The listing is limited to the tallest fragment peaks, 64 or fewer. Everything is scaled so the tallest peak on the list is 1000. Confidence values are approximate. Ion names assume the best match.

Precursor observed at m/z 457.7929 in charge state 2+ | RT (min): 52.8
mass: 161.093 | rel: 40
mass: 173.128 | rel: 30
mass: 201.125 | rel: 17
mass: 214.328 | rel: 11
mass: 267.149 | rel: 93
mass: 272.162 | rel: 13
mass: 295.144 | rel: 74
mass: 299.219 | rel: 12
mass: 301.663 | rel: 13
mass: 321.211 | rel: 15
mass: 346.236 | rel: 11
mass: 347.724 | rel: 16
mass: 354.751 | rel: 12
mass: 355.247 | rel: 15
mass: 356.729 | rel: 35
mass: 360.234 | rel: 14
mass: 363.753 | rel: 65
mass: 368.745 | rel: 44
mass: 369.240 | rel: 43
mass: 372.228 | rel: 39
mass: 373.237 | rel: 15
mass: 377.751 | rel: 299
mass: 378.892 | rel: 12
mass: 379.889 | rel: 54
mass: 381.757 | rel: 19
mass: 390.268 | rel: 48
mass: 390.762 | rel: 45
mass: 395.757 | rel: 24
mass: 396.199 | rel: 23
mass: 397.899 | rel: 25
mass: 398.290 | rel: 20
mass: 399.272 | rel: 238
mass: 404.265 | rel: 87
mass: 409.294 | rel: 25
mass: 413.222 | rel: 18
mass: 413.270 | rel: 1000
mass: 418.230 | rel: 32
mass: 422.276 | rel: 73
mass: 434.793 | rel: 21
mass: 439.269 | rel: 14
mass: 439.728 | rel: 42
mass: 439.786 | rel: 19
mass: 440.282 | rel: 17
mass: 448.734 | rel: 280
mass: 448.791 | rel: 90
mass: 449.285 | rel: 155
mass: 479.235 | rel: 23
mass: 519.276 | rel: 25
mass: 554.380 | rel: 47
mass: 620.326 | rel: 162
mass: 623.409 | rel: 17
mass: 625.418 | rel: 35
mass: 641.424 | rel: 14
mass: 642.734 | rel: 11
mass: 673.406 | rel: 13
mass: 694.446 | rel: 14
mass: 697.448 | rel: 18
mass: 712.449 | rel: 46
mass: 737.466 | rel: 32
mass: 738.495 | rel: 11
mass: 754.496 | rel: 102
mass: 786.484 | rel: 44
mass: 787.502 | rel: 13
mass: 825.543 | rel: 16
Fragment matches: 161.093 (y2), 173.128 (SL-CO internal), 201.125 (SL internal), 272.162 (SLA internal), 321.211 (b6 2+), 368.745 (b7-H2O 2+), 369.240 (b7-NH3 2+), 377.751 (b7 2+), 398.290 (b3), 404.265 (b8-H2O 2+), 413.270 (b8 2+), 448.791 (p-H2O 2+), 449.285 (p-NH3 2+), 554.380 (b5), 623.409 (b6-H2O), 673.406 (y7), 737.466 (b7-NH3), 754.496 (b7), 786.484 (y8), 825.543 (b8)
Best hit: KLRGVSLAA [99%]
Modified residues: none
Chemical formula: C40H75N13O11
Calculated mass: 913.5709 Da
Mass error: +0.4 ppm
Matched intensity: 54%
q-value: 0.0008
Source protein: Collagen alpha-5(IV) chain (COL4A5, P29400)
Residues: 2-10
Organism: Homo sapiens
Neutral mass: 913.571 Da
Residues whose order the peaks leave open: G4-V5

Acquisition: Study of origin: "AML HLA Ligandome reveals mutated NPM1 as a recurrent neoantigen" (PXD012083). This one is from Homo sapiens. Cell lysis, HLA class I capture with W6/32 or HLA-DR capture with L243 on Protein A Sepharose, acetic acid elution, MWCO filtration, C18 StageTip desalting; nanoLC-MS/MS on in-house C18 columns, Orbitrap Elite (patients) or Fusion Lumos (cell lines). Sample details: material: peripheral blood mononuclear cells; clinical group: acute myeloid leukemia; extract: HLA-bound peptides (immunoprecipitation). The peptides were analyzed without enzymatic digestion. Spectra were acquired by CID fragmentation.